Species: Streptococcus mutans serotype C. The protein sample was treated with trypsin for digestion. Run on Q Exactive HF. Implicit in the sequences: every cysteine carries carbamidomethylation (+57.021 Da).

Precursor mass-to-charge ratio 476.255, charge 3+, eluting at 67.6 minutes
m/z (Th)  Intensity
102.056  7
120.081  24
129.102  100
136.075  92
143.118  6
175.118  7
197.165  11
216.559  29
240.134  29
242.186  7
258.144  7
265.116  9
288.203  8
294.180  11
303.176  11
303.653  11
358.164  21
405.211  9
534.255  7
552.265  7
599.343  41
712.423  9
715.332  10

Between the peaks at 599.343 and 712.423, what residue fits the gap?
Observed difference: 113.080. Matching residue: leucine or isoleucine (L/I). Residue mass: 113.084.

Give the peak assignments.
294.180: y2 +KF | 552.265: y4 +EE | 715.332: y5 +Y | 358.164: y5²⁺ | 242.186: b2 +KI | 599.343: b5 +LED | 712.423: b6 +I | 405.211: y3-H2O | 534.255: y4-H2O | 240.134: internal EK-H2O | 258.144: internal EK | 102.056: imm(E) | 120.081: imm(F) | 136.075: imm(Y)

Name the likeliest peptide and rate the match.
KILEDIYEEKF (prob. 0.99)

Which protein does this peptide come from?
Histidine phosphatase family protein (IGS65_008010, A0A0A8K891), residues 226 to 236 (shared; other genes: 1).